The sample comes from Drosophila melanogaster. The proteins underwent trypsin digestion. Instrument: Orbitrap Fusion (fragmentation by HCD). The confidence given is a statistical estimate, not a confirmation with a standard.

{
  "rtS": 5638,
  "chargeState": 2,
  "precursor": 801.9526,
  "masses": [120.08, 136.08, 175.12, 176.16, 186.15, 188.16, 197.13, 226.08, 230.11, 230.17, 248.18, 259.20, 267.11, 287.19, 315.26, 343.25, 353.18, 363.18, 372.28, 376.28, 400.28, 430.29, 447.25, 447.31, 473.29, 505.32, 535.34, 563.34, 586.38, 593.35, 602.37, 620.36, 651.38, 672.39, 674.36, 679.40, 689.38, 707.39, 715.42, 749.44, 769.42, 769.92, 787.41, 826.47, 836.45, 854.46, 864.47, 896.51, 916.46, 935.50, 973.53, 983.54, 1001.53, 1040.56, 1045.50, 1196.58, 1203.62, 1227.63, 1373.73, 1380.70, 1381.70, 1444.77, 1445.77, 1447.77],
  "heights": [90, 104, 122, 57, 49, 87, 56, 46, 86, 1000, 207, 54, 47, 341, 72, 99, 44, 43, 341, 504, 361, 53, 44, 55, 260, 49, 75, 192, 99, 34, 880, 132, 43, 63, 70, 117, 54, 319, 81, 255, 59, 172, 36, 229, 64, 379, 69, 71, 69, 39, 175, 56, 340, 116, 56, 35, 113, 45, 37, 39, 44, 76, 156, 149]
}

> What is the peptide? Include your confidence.
[TMT6plex]-GIYGSFFPEK[TMT6plex], 99%

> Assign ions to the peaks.
120.08 is immonium F, 136.08 is immonium Y, 230.17 is tag ion, 259.20 is a1, 287.19 is b1, 372.28 is a2, 376.28 is y1, 400.28 is b2, 505.32 is y2, 535.34 is a3, 563.34 is b3, 602.37 is y3, 620.36 is b4, 679.40 is a5, 689.38 is b5-H2O, 707.39 is b5, 749.44 is y4, 826.47 is a6, 836.45 is b6-H2O, 854.46 is b6, 896.51 is y5, 973.53 is a7, 983.54 is y6, 1001.53 is b7, 1040.56 is y7, 1203.62 is y8, 1227.63 is b9